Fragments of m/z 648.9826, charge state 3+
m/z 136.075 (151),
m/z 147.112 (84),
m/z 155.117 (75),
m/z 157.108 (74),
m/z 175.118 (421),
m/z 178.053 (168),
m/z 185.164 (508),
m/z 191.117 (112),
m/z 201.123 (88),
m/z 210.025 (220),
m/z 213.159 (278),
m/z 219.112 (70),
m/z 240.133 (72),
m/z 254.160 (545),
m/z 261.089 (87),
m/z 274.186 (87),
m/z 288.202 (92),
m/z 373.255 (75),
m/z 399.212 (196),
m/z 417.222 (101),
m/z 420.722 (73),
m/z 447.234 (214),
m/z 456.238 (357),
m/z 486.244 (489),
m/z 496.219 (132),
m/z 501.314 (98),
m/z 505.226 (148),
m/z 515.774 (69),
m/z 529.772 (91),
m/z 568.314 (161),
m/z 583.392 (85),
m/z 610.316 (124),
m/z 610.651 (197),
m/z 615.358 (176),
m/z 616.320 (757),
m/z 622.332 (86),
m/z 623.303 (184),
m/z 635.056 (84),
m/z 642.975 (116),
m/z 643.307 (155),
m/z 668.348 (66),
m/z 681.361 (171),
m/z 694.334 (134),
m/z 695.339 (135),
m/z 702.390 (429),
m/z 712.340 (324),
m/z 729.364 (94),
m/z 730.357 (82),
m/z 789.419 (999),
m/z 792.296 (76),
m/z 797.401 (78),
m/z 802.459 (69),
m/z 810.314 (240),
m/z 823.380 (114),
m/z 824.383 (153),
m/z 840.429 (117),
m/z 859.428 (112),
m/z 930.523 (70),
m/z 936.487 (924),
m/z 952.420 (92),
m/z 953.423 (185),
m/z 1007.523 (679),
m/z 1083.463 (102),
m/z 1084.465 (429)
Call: RPYS(+79.97)PEKAFSSNQVVR
Confidence: very strong, 99%
Modifications: phosphorylation on S4
Elemental formula: C82H130N25O28P
Theoretical neutral mass: 1943.9255 Da
Precursor error: +0.3 ppm
Explained intensity: 65%
Bonds covered: 13 of 15
Protein: Nuclear cap-binding protein subunit 3 (Ncbp3, Q8BZR9)
Taxon: Mus musculus
Precursor neutral mass: 1943.926 Da
Residues whose order the peaks leave open: R1-P2, P5-E6
Peaks accounted for: 175.118 -> y1, 274.186 -> y2, 373.255 -> y3, 501.314 -> y4, 615.358 -> y5, 702.390 -> y6, 789.419 -> y7, 936.487 -> y8, 1007.523 -> y9, 568.314 -> y10 2+, 681.361 -> y12 2+, 254.160 -> b2, 417.222 -> b3, 810.314 -> b6, 505.226 -> b8 2+, 157.108 -> y1-H2O, 797.401 -> y14-H3PO4 2+, 399.212 -> b3-H2O, 486.244 -> b4-H3PO4, 712.340 -> b6-H3PO4, 840.429 -> b7-H3PO4, 420.722 -> b7-H3PO4 2+, 456.238 -> b8-H3PO4 2+, 496.219 -> b8-H2O 2+, 529.772 -> b9-H3PO4 2+, 616.320 -> precursor-H3PO4 3+, 642.975 -> precursor-H2O 3+, 643.307 -> precursor-NH3 3+, 191.117 -> int. AF-CO, 219.112 -> int. AF, 136.075 -> Imm-Y

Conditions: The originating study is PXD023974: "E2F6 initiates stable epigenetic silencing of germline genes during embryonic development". The analysed material came from Mus musculus. Experimental condition: strain: E14TG2a embryonic stem cells; material: nuclear extract; genotype: control (no tagged E2F6); treatment: anti-HA immunoprecipitation. The data come from Q Exactive Plus.